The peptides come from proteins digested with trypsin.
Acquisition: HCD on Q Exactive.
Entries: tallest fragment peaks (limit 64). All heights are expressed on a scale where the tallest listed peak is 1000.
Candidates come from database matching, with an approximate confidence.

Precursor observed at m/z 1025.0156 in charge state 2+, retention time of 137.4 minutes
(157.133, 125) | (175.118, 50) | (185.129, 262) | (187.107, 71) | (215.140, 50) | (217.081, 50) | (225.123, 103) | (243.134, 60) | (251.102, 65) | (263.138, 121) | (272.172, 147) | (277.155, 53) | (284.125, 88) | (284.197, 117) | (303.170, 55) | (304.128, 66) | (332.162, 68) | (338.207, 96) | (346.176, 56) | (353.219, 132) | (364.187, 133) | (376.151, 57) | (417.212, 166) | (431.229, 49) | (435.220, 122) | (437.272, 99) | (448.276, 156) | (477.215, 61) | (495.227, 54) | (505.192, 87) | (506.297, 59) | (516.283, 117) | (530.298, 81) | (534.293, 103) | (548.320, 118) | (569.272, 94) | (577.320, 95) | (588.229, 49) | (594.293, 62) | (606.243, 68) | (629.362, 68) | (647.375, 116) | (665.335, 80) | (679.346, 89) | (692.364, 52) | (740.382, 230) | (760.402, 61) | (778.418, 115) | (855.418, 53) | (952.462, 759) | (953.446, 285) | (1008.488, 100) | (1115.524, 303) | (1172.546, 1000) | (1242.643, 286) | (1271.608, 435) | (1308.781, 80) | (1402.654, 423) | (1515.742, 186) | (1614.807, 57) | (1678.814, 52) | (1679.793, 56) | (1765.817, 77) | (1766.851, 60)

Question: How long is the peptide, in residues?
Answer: Length: 18 residues.

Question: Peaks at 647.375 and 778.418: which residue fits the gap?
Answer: Taking the difference yields 131.043, in agreement with methionine (M), residue mass 131.040.

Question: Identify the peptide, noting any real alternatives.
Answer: ALVSYLMVGYPDYETSLK
Chance of being right: 0.99
Runners-up: none close

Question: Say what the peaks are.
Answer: 448.28: y4, 577.32: y5, 740.38: y6, 855.42: y7, 952.46: y8, 1115.52: y9, 1172.55: y10, 1271.61: y11, 1402.65: y12, 1515.74: y13, 1678.81: y14, 185.13: b2, 284.20: b3, 534.29: b5, 647.38: b6, 778.42: b7, 353.22: b4-H2O, 516.28: b5-H2O, 629.36: b6-H2O, 760.40: b7-H2O, 157.13: a2, 506.30: a5, 187.11: int. VS, 251.10: int. SY, 277.16: int. YL, 346.18: int. SYL-H2O, 364.19: int. SYL, 376.15: int. YPD, 417.21: int. VGYP, 495.23: int. SYLM, 505.19: int. PDYE, 606.24: int. PDYET

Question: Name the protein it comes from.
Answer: Tryptophan synthase alpha chain (trpA, O67502), residues 18 to 35.

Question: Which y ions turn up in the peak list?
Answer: y4, y5, y6, y7, y8, y9, y10, y11, y12, y13 and y14.